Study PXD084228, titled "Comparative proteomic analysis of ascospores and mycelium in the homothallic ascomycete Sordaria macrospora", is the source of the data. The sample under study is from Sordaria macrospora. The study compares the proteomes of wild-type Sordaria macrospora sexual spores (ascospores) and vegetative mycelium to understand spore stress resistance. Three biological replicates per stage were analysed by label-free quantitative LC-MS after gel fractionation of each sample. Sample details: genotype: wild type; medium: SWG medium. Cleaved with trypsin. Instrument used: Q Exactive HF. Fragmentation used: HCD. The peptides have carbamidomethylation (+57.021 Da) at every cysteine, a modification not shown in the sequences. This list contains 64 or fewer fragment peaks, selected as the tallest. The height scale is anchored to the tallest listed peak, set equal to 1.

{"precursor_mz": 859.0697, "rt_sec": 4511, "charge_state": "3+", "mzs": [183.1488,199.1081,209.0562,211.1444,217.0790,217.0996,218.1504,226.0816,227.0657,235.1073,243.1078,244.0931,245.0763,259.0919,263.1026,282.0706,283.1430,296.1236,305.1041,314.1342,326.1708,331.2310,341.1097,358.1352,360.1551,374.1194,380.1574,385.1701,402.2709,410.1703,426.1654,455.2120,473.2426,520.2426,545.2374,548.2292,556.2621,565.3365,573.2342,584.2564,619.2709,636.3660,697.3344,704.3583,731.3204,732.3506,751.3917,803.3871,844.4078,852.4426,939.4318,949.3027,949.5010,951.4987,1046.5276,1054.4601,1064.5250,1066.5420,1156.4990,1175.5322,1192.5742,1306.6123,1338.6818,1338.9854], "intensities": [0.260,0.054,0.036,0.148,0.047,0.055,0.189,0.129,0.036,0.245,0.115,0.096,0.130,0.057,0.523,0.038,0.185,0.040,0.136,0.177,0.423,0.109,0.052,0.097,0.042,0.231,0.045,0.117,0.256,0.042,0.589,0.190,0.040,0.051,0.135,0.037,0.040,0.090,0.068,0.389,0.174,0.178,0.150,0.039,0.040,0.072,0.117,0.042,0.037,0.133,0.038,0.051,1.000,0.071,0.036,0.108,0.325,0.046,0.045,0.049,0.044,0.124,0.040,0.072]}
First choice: FDYFPIDEEINQDPTDAYALAK (near certain, 99%)
PTMs: none
Calculated monoisotopic mass: 2574.1802 Da
Share of listed intensity explained: 80%
Cleavages seen: 15 of 21
Protein: NAD-dependent epimerase/dehydratase domain-containing protein (SMACR_08813, A0A8S8ZDX6)
Stretches of unproven order: F1-D2, P5-E9, A21-K22
Peak assignments: 949.5010 = y9, 426.1654 = b3, 263.1026 = b2, 326.1708 = int. PID, 584.2564 = int. PIDEE, 1064.5250 = y10, 183.1488 = int. PI-28, 402.2709 = y4, 235.1073 = a2, 374.1194 = int. DEE, 455.2120 = int. PIDE, 218.1504 = y2, 636.3660 = y6, 314.1342 = int. DPT, 619.2709 = int. PTDAYA, 211.1444 = int. PI, 545.2374 = a4, 852.4426 = y8, 245.0763 = int. DE, 1306.6123 = y12, 751.3917 = y7, 385.1701 = int. PTDA, 243.1078 = int. NQ, 331.2310 = y3, 358.1352 = int. NQD, 244.0931 = int. QD, 565.3365 = y5, 573.2342 = b4, 259.0919 = int. EE, 199.1081 = int. PT, 1156.4990 = b9, 1192.5742 = y11, 473.2426 = int. FPID, 296.1236 = int. DPT-18, 1046.5276 = y10-18, 227.0657 = int. DE-18